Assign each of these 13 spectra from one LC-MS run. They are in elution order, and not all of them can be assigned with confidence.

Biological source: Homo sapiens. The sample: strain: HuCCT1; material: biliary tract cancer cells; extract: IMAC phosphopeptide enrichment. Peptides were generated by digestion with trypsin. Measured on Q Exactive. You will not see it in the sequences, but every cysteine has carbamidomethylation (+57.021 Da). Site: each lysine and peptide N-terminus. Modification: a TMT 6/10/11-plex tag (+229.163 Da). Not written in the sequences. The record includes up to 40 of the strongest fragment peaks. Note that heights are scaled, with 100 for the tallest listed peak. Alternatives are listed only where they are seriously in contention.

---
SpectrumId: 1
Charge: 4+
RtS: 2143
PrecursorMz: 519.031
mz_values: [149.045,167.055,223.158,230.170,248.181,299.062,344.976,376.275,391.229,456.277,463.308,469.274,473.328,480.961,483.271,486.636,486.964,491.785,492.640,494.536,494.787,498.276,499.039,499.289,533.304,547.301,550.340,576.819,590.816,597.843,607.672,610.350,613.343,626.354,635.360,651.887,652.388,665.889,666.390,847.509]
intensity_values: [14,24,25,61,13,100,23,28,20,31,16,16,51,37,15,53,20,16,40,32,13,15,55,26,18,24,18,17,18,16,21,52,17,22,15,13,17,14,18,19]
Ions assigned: {"y1 +K": 376.275, "y2 +P": 473.328, "b6(2+)": 391.229, "b8(2+) +PS": 483.271, "b9(2+) +Q": 547.301, "b10(2+) +S": 590.816, "y9-H3PO4(2+)": 597.843, "y10-H3PO4(2+)": 626.354, "b2-NH3": 456.277, "b4-NH3": 610.350, "parent-H3PO4(4+)": 494.536, "intact tag": 230.170, "parent-H3PO4(4+) iso1": 494.787}
Plausible peptides:
1. RSPGPGPSQSPRS[Phospho]PK [very high]
Share of listed intensity explained: 36%
Protein: Calmodulin-regulated spectrin-associated protein 3 (CAMSAP3, Q9P1Y5)
Taxon: Homo sapiens

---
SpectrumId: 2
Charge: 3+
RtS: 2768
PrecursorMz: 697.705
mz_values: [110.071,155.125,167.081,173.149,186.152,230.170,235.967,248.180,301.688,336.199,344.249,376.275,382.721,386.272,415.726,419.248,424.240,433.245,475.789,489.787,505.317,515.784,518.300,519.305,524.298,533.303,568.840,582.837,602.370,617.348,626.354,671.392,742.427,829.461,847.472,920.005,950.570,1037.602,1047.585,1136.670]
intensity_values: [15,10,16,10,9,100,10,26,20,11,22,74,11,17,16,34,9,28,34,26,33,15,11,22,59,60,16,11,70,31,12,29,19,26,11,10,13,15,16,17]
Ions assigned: {"y1 +K": 376.275, "y2 +E": 505.317, "y3 +P": 602.370, "y3(2+)": 301.688, "b1 +R": 386.272, "b5(2+)": 382.721, "b6(2+) +T": 433.245, "b7(2+) +L": 489.787, "b8(2+) +S": 533.303, "b9(2+) +V": 582.837, "b10(2+) +S": 626.354, "y4-H3PO4": 671.392, "y4-H3PO4(2+)": 336.199, "y5-H3PO4": 742.427, "y6-H3PO4": 829.461, "b6-H2O": 847.472, "b6-H2O(2+)": 424.240, "b8-H2O": 1047.585, "b8-H2O(2+)": 524.298, "b10-H2O(2+)": 617.348, "Imm-H": 110.071, "intact tag": 230.170}
Plausible peptides:
1. RPHGSTLSVSAS[Phospho]PEK [very high]
Share of listed intensity explained: 69%
Protein: USP6 N-terminal-like protein (USP6NL, Q92738)
Taxon: Homo sapiens

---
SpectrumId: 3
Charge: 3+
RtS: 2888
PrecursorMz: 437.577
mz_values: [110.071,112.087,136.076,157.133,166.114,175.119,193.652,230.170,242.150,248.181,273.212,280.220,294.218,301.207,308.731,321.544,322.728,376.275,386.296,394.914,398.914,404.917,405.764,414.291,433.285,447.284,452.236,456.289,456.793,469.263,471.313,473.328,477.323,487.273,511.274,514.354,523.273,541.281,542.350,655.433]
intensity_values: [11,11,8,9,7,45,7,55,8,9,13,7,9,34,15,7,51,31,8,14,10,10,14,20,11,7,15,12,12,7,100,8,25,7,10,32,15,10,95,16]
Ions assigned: {"y1 +R": 175.119, "y2(2+) +R": 166.114, "b1 +A": 301.207, "b2 +I": 414.291, "b3 +G": 471.313, "b4 +A": 542.350, "b5 +L": 655.433, "y4-H3PO4": 487.273, "a1": 273.212, "a2": 386.296, "a4": 514.354, "parent-H3PO4(3+)": 404.917, "int. IGA": 242.150, "Imm-R-NH3": 112.087, "intact tag": 230.170}
Plausible peptides:
1. AIGALASS[Phospho]RR [low]
2. AIGALAS[Phospho]SRR [low]
The peaks do not settle the modification site.
Protein: Leucine zipper protein 1 (LUZP1, Q86V48)
Taxon: Homo sapiens

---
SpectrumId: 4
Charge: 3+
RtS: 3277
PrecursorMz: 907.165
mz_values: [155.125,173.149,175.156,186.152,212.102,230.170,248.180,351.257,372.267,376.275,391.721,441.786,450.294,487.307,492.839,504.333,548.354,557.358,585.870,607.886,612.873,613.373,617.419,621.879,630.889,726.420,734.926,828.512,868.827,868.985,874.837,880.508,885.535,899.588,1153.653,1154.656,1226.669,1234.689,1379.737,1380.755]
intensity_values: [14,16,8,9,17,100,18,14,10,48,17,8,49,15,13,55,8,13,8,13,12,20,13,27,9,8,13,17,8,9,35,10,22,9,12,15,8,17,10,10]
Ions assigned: {"y1 +K": 376.275, "y2 +Q": 504.333, "y3 +I": 617.419, "y5 +PN": 828.512, "y6 +G": 885.535, "y9 +GPN": 1153.653, "y11 +PE": 1379.737, "b2(2+) +KR": 372.267, "y2-NH3": 487.307, "b4-H3PO4": 899.588, "b4-H3PO4(2+)": 450.294, "b6-H3PO4(2+)": 557.358, "b7-H3PO4(2+)": 621.879, "b9-H3PO4(2+)": 734.926, "b12-H3PO4(2+)": 868.985, "int. PN": 212.102, "intact tag": 230.170, "y9 iso1": 1154.656}
Plausible peptides:
1. KRSS[Phospho]ITEPEGPNGPNIQK [high]
2. KRS[Phospho]SITEPEGPNGPNIQK [very low]
The peaks do not settle the modification site.
Share of listed intensity explained: 61%
Protein: Apoptosis-stimulating of p53 protein 2 (TP53BP2, Q13625)
Taxon: Homo sapiens

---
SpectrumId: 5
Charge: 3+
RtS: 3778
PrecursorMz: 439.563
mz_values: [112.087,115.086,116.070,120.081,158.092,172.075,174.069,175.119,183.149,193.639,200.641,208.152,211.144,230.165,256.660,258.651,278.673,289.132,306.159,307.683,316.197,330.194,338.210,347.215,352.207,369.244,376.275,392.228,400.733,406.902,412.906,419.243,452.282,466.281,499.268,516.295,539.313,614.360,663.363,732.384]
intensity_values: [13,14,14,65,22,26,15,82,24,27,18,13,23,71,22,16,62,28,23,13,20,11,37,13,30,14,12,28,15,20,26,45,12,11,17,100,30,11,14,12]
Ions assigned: {"y1 +R": 175.119, "y2 +M": 306.159, "y3 +L": 419.243, "y4 +P": 516.295, "y4(2+)": 258.651, "y5 +F": 663.363, "b1(2+) +R": 193.639, "y1-NH3": 158.092, "y2-NH3": 289.132, "y4-NH3": 499.268, "y6-H3PO4": 732.384, "b3-H3PO4(2+)": 278.673, "b4-H3PO4(2+)": 352.207, "b5-H3PO4(2+)": 400.733, "parent-H3PO4(3+)": 406.902, "int. PL-CO": 183.149, "int. PL": 211.144, "Imm-R-NH3": 112.087, "Imm-F": 120.081}
Plausible peptides:
1. RTS[Phospho]FPLMR [high]
2. RT[Phospho]SFPLMR [very low]
The peaks do not settle the modification site.
Share of listed intensity explained: 60%
Protein: SUN domain-containing ossification factor (SUCO, Q9UBS9)
Taxon: Homo sapiens

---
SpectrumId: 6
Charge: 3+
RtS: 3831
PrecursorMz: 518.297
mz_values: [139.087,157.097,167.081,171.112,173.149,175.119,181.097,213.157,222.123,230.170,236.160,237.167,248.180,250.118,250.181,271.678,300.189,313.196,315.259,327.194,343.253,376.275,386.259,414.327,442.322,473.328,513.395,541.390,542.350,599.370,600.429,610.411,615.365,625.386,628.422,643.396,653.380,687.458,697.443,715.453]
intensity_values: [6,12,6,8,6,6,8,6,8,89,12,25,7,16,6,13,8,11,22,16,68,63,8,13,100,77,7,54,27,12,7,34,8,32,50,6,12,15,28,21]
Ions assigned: {"y1 +K": 376.275, "y2 +P": 473.328, "y2(2+)": 237.167, "b1 +L": 343.253, "b2 +V": 442.322, "b3 +V": 541.390, "b4 +S": 628.422, "b5 +S": 715.453, "y3-H3PO4": 542.350, "y3-H3PO4(2+)": 271.678, "y4-H3PO4": 643.396, "b4-H2O": 610.411, "b5-H2O": 697.443, "a1": 315.259, "a2": 414.327, "a3": 513.395, "a4": 600.429, "a5": 687.458, "intact tag": 230.170}
Plausible peptides:
1. LVVSSPTS[Phospho]PK [very high]
Share of listed intensity explained: 77%
Protein: Pleckstrin homology domain-containing family M member 1 (PLEKHM1, Q9Y4G2)
Taxon: Homo sapiens

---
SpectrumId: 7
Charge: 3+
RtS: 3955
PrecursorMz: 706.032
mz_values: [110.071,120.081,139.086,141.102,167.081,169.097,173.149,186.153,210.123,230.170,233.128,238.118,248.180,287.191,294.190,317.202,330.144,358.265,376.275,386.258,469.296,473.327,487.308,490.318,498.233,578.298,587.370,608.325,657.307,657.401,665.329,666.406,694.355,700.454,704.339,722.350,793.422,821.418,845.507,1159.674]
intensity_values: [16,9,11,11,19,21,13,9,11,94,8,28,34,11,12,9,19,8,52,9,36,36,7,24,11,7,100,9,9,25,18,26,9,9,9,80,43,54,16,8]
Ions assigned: {"y1 +K": 376.275, "y2 +N": 490.318, "y3 +P": 587.370, "y3(2+)": 294.190, "y4 +I": 700.454, "b1 +S": 317.202, "b4 +SSS": 578.298, "b5 +S": 665.329, "b6 +G": 722.350, "b7 +V": 821.418, "y1-H2O": 358.265, "b6-H2O": 704.339, "a6": 694.355, "a7": 793.422, "int. PA-CO": 141.102, "int. PA": 169.097, "intact tag": 230.170}
Plausible peptides:
1. SSSSSGVPYS[Phospho]PAIPNK [high]
2. SSSSSGVPY[Phospho]SPAIPNK [very low]
The peaks do not settle the modification site.
Share of listed intensity explained: 60%
Protein: Exocyst complex component 7 (EXOC7, Q9UPT5)
Taxon: Homo sapiens

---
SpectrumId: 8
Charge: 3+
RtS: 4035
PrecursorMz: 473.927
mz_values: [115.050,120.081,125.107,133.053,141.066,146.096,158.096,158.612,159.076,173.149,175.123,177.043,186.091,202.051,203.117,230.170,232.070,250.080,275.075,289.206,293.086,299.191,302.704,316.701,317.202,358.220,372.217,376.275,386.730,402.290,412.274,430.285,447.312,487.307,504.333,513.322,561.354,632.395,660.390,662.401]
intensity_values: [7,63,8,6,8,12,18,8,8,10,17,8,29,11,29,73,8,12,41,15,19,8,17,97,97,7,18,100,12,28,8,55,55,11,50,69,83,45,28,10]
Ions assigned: {"y1 +K": 376.275, "y2 +A": 447.312, "y3 +G": 504.333, "y4 +G": 561.354, "y5 +T": 662.401, "b1 +S": 317.202, "b2 +L": 430.285, "y3-NH3": 487.307, "b2-H2O": 412.274, "b3-H3PO4": 513.322, "b4-H3PO4": 660.390, "a1": 289.206, "a2": 402.290, "int. GG": 115.050, "int. TG-H2O": 141.066, "int. TG": 159.076, "Imm-F": 120.081, "intact tag": 230.170}
Plausible peptides:
1. SLT[Phospho]FTGGAK [very high]
Share of listed intensity explained: 64%
Protein: Ras association domain-containing protein 8 (RASSF8, Q8NHQ8)
Taxon: Homo sapiens

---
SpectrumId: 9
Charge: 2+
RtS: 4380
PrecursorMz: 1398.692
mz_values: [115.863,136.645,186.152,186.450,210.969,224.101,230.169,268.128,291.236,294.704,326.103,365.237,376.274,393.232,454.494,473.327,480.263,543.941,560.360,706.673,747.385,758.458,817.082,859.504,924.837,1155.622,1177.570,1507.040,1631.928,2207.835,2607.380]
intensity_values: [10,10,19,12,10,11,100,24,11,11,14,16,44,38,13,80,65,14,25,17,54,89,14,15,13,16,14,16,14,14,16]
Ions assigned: {"y1 +K": 376.274, "y2 +P": 473.327, "y3 +S": 560.360, "y5 +PT": 758.458, "y6 +T": 859.504, "b1 +Y": 393.232, "b2 +S": 480.263, "b5-H3PO4": 747.385, "a1": 365.237, "intact tag": 230.169}
Plausible peptides:
1. YSPTS[Phospho]PTYSPTSPVYTPTSPK [low]
2. YSPTSPTYS[Phospho]PTSPVYTPTSPK [very low]
3. YSPT[Phospho]SPTYSPTSPVYTPTSPK [very low]
4. YSPTSPTYSPTS[Phospho]PVYTPTSPK [very low]
The peaks do not settle the modification site.

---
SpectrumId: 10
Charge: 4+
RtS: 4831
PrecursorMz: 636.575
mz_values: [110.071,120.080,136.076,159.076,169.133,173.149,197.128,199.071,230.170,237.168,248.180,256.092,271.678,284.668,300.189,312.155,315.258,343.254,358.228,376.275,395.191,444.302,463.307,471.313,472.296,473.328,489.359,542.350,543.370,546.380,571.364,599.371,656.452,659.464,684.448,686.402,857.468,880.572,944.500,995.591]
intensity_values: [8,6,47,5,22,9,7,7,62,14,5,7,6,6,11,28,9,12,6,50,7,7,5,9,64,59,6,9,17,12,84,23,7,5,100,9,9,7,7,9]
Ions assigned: {"y1 +K": 376.275, "y2 +P": 473.328, "y2(2+)": 237.168, "b1 +I": 343.254, "b2 +E": 472.296, "b3 +V": 571.364, "b4 +L": 684.448, "b6 +PV": 880.572, "b7 +D": 995.591, "y3-H3PO4": 542.350, "y3-H3PO4(2+)": 271.678, "y3-NH3(2+)": 312.155, "y4-H3PO4": 599.371, "y4-H3PO4(2+)": 300.189, "y5-H3PO4": 686.402, "y7-H3PO4": 857.468, "y8-H3PO4": 944.500, "a1": 315.258, "a2": 444.302, "a3": 543.370, "a4": 656.452, "int. TG": 159.076, "int. PV-CO": 169.133, "int. PV": 197.128, "Imm-Y": 136.076, "intact tag": 230.170}
Plausible peptides:
1. IEVLPVDTGAGGYSGNSGS[Phospho]PK [very high]
Share of listed intensity explained: 88%
Protein: USP6 N-terminal-like protein (USP6NL, Q92738)
Taxon: Homo sapiens

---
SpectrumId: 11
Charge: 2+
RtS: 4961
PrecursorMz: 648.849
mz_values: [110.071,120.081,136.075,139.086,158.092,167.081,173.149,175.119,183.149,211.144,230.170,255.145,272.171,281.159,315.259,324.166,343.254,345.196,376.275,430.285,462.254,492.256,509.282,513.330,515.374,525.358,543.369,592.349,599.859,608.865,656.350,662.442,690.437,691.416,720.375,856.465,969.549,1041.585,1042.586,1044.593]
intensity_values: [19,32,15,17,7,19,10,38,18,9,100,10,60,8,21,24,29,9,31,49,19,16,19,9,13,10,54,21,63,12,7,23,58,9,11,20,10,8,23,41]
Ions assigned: {"y1 +R": 175.119, "y2 +P": 272.171, "b1 +L": 343.254, "b2 +S": 430.285, "b3 +L": 543.369, "b4 +F": 690.437, "y1-NH3": 158.092, "y2-NH3": 255.145, "y5-H3PO4": 509.282, "y6-H3PO4": 656.350, "y8-H3PO4": 856.465, "b3-H2O": 525.358, "a1": 315.259, "a3": 515.374, "a4": 662.442, "parent-H3PO4(2+)": 599.859, "Imm-F": 120.081, "intact tag": 230.170}
Plausible peptides:
1. LSLFPAS[Phospho]PR [very high]
Share of listed intensity explained: 63%
Protein: Pleckstrin homology-like domain family A member 2 (PHLDA2, Q53GA4)
Taxon: Homo sapiens

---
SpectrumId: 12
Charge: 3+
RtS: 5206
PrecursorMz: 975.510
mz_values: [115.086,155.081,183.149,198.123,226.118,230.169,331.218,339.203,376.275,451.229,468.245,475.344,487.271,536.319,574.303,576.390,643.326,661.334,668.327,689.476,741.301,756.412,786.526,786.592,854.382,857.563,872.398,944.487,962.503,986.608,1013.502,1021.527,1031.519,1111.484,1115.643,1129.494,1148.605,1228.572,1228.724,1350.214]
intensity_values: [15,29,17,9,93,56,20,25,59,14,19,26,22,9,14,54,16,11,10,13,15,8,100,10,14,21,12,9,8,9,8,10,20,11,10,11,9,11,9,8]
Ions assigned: {"y1 +K": 376.275, "y2 +V": 475.344, "y3 +T": 576.390, "y4 +L": 689.476, "y5 +P": 786.526, "y6 +A": 857.563, "y7 +E": 986.608, "y8 +E": 1115.643, "y9 +L": 1228.724, "b1 +T": 331.218, "b6": 872.398, "b3-H3PO4": 487.271, "b4-H3PO4": 574.303, "b5-H3PO4": 661.334, "b5-H2O": 741.301, "b6-H2O": 854.382, "b8-H3PO4": 962.503, "b9-H2O": 1129.494, "b10-H3PO4": 1148.605, "b10-H2O": 1228.572, "int. PG": 155.081, "int. PQ-CO": 198.123, "int. PQ": 226.118, "int. PQL": 339.203, "int. PGAPQ": 451.229, "int. PQLE": 468.245, "int. PQLEEA": 668.327, "intact tag": 230.169}
Plausible peptides:
1. TSS[Phospho]SSLTSSVPGAPQLEEAPLTVK [low]
2. TS[Phospho]SSSLTSSVPGAPQLEEAPLTVK [very low]
3. TSSS[Phospho]SLTSSVPGAPQLEEAPLTVK [very low]
The peaks do not settle the modification site.
Protein: Segment polarity protein dishevelled homolog DVL-1 (DVL1, O14640)
Taxon: Homo sapiens

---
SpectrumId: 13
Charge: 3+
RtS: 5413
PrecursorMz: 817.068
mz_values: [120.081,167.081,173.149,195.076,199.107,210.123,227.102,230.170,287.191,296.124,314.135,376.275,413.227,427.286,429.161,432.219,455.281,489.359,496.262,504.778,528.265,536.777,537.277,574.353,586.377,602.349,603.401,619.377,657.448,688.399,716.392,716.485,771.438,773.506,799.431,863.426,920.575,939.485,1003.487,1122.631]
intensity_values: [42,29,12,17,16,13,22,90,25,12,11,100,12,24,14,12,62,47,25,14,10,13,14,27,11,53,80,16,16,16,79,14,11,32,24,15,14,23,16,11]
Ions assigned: {"y1 +K": 376.275, "y2 +L": 489.359, "y3 +N": 603.401, "y4 +I": 716.485, "y5 +G": 773.506, "y6 +F": 920.575, "y8 +SD": 1122.631, "b1 +G": 287.191, "b3 +PA": 455.281, "b4 +F": 602.349, "b5 +N": 716.392, "b6 +M[Oxidation]": 863.426, "y3-NH3": 586.377, "b6-CH4SO": 799.431, "b8-H3PO4": 1003.487, "a3": 427.286, "a4": 574.353, "a5": 688.399, "int. PE-CO": 199.107, "int. PE": 227.102, "int. PES-H2O": 296.124, "int. PES": 314.135, "int. PESD": 429.161, "Imm-F": 120.081, "intact tag": 230.170}
Plausible peptides:
1. GPAFNM[Oxidation]AS[Phospho]PESDFGINLK [very high]
Share of listed intensity explained: 78%
Protein: Neuroblast differentiation-associated protein AHNAK (AHNAK, Q09666)
Taxon: Homo sapiens